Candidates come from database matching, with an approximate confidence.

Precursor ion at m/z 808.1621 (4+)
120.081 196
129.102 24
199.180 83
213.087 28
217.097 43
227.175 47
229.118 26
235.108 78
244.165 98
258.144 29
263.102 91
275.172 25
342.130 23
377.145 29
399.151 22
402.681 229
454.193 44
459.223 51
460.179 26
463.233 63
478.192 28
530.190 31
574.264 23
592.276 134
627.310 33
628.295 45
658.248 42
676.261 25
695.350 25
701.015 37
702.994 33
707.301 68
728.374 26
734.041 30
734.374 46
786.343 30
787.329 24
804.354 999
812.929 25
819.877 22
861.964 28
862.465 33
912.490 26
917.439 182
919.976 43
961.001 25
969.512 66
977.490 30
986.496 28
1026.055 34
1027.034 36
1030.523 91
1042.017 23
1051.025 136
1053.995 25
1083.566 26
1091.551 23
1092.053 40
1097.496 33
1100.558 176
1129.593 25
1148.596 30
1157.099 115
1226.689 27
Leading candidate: FDNTYSFVHAKKVSFTVEVLLPDEGMQK, 90%
PTMs: none | Chemical formula: C148H225N35O44S | Protein: SEC14-like protein 3 (SEC14L3, Q9UDX4)
Interpreted peaks: 804.354 (y(7)); 402.681 (y(7)²⁺); 120.081 (imm(F)); 917.439 (y(8)); 1100.558 (b(19)²⁺); 1051.025 (b(18)²⁺); 592.276 (y(5)); 1157.099 (b(20)²⁺); 1030.523 (y(9)); 263.102 (b(2)); 199.180 (int. LL-CO); 235.108 (a(2)); 707.301 (y(6)); 463.233 (y(4)); 459.223 (y(8)²⁺); 227.175 (int. LL); 734.374 (b(19)³⁺ iso1); 658.248 (int. PDEGMQ); 1092.053 (b(19)-NH3²⁺); 701.015 (b(18)³⁺); 530.190 (int. PDEGM); 786.343 (y(7)-H2O); 734.041 (b(19)³⁺); 977.490 (b(17)-H2O²⁺); 377.145 (b(3)); 258.144 (y(2)-NH3); 986.496 (b(17)²⁺); 213.087 (int. PD); 478.192 (b(4)); 460.179 (b(4)-H2O); 229.118 (int. VE); 1129.593 (y(10)); 275.172 (y(2)); 129.102 (y(1)-H2O); 787.329 (y(7)-NH3); 1042.017 (b(18)-H2O²⁺); 342.130 (int. PDE); 574.264 (y(5)-H2O); 1091.551 (b(19)-H2O²⁺); 399.151 (int. PDEG)

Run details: Species of origin: Homo sapiens. Proteins were digested with trypsin. The peptide ions were fragmented by HCD.